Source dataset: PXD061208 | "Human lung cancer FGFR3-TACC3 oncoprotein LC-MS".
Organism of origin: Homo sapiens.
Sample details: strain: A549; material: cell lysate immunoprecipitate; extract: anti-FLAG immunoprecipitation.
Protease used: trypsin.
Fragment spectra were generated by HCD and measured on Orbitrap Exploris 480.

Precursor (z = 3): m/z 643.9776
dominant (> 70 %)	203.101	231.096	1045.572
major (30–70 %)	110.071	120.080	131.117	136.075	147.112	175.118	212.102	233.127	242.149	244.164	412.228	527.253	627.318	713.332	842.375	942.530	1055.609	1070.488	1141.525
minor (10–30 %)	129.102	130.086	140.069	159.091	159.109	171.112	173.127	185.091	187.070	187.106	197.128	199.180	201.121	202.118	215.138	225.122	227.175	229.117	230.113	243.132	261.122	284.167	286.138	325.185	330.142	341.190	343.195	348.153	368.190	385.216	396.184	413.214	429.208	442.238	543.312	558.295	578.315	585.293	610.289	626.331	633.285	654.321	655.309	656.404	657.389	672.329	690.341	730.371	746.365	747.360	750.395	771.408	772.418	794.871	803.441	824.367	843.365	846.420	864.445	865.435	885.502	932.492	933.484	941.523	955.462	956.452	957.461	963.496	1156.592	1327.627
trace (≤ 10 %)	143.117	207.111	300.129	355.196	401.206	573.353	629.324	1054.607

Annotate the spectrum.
{"713.332": "y6", "842.375": "y7", "136.075": "imm. Y", "1141.525": "y10", "212.102": "b2-H2O", "412.228": "y4", "1070.488": "y9", "527.253": "y5", "110.071": "imm. H", "147.112": "y1", "230.113": "b2", "672.329": "b6-H2O", "348.153": "PYS internal", "633.285": "PYSVAD internal", "955.462": "y8", "159.091": "imm. W", "325.185": "b3-H2O", "129.102": "y1-H2O", "957.461": "b9-H2O", "1327.627": "y12", "771.408": "b7-H2O", "284.167": "y2", "330.142": "PYS-H2O internal", "341.190": "y3", "429.208": "LEW internal", "690.341": "b6", "130.086": "y1-NH3", "655.309": "y12-H2O²⁺", "824.367": "y7-H2O", "202.118": "a2", "286.138": "VAD internal", "343.195": "b3", "585.293": "b5-H2O"}

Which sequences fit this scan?
#1 QTLPYSVADLEWDAGHK (near certain)

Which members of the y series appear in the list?
y1, y2, y3, y4, y5, y6, y7, y8, y9, y10 and y12.

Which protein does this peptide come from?
Metal-response element-binding transcription factor 2 (MTF2, Q9Y483), residues 180 to 196.